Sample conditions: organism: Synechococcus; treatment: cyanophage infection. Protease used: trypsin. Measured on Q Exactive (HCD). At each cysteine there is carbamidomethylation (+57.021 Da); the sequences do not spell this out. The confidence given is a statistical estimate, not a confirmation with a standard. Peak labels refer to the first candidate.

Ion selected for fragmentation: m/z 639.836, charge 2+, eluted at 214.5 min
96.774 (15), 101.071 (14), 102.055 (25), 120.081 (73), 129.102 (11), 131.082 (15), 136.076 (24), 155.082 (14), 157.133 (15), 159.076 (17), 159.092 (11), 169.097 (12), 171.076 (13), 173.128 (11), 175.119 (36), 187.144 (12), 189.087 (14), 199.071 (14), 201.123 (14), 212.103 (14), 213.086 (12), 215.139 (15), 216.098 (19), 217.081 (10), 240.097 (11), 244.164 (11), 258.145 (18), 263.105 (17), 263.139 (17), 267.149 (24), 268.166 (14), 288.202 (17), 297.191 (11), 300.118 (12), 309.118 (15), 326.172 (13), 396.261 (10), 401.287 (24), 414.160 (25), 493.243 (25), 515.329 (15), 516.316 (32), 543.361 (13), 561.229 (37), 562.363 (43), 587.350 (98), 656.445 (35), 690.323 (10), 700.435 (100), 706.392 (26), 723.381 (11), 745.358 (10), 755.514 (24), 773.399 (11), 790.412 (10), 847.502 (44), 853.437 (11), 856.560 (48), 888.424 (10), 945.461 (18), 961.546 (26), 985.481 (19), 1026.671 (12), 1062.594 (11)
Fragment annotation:
| m/z | ion |
|---|---|
| 175.119 | y1 |
| 288.202 | y2 |
| 401.287 | y3 |
| 516.316 | y4 |
| 587.350 | y5 |
| 700.435 | y6 |
| 847.502 | y7 |
| 961.546 | y8 |
| 1062.594 | y9 |
| 217.081 | b2 |
| 199.071 | b2-H2O |
| 300.118 | b3-H2O |
| 414.160 | b4-H2O |
| 561.229 | b5-H2O |
| 745.358 | b7-H2O |
| 102.055 | a1 |
| 189.087 | a2 |
| 216.098 | int TN |
| 120.081 | F immonium |
Proposed peptide: ESTNFLADLLR
Match probability: 0.99
Modifications: none; Chemical formula: C56H91N15O19; Bond coverage: 9 of 10; Neutral mass: 1277.657 Da; Order taken from the database: E1-S2